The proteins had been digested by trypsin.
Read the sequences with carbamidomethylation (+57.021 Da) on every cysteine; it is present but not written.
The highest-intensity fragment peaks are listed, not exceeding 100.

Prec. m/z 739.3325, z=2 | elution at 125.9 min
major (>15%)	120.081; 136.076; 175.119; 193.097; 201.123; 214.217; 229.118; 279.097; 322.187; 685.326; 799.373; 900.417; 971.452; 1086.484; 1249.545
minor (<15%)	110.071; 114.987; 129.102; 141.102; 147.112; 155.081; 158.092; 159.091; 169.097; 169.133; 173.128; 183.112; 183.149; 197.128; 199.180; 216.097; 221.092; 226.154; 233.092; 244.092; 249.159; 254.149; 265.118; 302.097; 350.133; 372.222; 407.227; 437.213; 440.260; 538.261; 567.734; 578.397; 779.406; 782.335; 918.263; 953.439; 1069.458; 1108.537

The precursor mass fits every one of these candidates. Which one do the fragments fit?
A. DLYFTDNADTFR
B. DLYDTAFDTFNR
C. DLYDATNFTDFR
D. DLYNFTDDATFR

DLYDATNFTDFR (C). Tally of matched b and y ions: 6 for A, 6 for B, 11 for C and 5 for D.

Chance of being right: 99%
Fragment assignments:
| m/z | ion |
|---|---|
| 136.076 | Y immonium |
| 201.123 | a(2) |
| 322.187 | y(2) |
| 1086.484 | y(9) |
| 900.417 | y(7) |
| 229.118 | b(2) |
| 971.452 | y(8) |
| 685.326 | y(5) |
| 799.373 | y(6) |
| 120.081 | F immonium |
| 175.119 | y(1) |
| 279.097 | int. YD |
| 1249.545 | y(10) |
| 538.261 | y(4) |
| 953.439 | y(8)-18 |
| 158.092 | y(1)-17 |
| 437.213 | y(3) |
| 216.097 | int. TN |
| 1069.458 | y(9)-17 |
| 350.133 | int. YDA |